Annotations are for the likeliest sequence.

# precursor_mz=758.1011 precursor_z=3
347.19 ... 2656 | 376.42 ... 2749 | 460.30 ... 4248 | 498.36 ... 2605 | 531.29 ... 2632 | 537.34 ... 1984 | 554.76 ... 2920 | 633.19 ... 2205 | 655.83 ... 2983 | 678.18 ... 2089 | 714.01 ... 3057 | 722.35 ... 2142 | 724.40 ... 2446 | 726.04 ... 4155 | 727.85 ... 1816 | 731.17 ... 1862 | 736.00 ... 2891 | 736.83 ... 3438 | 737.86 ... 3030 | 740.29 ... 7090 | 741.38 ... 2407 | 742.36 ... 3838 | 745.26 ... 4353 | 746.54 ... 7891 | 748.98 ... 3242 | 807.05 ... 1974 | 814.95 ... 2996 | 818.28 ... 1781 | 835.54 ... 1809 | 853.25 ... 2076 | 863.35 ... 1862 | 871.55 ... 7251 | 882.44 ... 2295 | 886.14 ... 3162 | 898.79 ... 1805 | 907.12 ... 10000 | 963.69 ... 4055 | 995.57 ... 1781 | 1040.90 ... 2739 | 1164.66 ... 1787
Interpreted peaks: 347.19 y3 +TAR; 460.30 y4 +L; 531.29 y5 +A; 1164.66 y10; 882.44 b6; 995.57 b7 +L; 498.36 b7^2; 554.76 b8^2 +I; 814.95 b12^2; 871.55 b13^2 +L; 907.12 b14^2 +A; 963.69 b15^2 +L; 537.34 b3-NH3; 724.40 b4 or y13^2
Assignment: (tmt)-LNPK(ac)TGLIDYNQLALTAR, very high
Chemical formula: C99[13C]4H171N26[15N]O30; Monoisotopic mass: 2271.2790 Da; Precursor error: +1.1 ppm; Matched intensity: 39%; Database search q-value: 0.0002; Precursor neutral mass: 2271.281 Da; Stretches of unproven order: L1-G6, D9-Q12, T16-R18

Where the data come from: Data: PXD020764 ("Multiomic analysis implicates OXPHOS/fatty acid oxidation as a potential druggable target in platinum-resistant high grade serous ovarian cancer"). In terms of species, the sample is from Homo sapiens. Peptides were produced with trypsin as the protease. Fragmentation: CID; instrument: Orbitrap Fusion. MS2 resolution: low (0.5 m/z tolerance).